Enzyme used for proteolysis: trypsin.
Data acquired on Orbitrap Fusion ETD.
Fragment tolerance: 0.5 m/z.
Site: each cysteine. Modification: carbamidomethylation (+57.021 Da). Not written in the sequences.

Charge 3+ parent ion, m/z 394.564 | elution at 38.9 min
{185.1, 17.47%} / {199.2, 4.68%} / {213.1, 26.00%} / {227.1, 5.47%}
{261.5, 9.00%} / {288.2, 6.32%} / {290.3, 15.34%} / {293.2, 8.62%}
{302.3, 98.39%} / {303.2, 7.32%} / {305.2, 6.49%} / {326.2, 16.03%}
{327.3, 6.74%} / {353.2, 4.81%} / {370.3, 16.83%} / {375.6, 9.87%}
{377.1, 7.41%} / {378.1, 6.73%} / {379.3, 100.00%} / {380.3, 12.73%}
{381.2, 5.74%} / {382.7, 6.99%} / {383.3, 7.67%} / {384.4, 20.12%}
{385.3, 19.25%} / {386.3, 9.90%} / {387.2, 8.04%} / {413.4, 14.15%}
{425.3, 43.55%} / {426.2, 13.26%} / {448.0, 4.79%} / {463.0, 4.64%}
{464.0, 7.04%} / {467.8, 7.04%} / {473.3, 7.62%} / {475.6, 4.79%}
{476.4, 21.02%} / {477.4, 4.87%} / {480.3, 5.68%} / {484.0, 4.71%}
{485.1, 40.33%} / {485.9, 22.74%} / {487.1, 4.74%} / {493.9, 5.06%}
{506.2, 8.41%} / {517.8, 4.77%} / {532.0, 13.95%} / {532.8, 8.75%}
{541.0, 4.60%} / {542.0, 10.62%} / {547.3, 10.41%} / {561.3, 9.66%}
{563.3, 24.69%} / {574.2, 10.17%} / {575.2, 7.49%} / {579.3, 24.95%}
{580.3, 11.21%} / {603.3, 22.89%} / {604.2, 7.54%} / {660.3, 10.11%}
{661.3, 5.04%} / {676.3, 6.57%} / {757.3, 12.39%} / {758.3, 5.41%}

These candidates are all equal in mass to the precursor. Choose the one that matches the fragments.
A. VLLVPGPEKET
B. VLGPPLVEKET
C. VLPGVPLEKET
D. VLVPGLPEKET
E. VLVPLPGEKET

A. Count the b and y ions that match: 15 for A, 9 for B, 8 for C, 11 for D and 10 for E.

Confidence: firm, 99%
Fragment assignments: 377.1 -> y3, 506.2 -> y4, 603.3 -> y5, 302.3 -> y5++, 660.3 -> y6, 757.3 -> y7, 379.3 -> y7++, 485.1 -> y9++, 542.0 -> y10++, 213.1 -> b2, 326.2 -> b3, 425.3 -> b4, 261.5 -> b5++, 579.3 -> b6, 290.3 -> b6++, 532.0 -> b10++, 370.3 -> y7-H2O++, 476.4 -> y9-H2O++, 561.3 -> b6-H2O, 185.1 -> a2, 426.2 -> b4 13C, 580.3 -> b6 13C, 604.2 -> y5 13C, 661.3 -> y6 13C, 758.3 -> y7 13C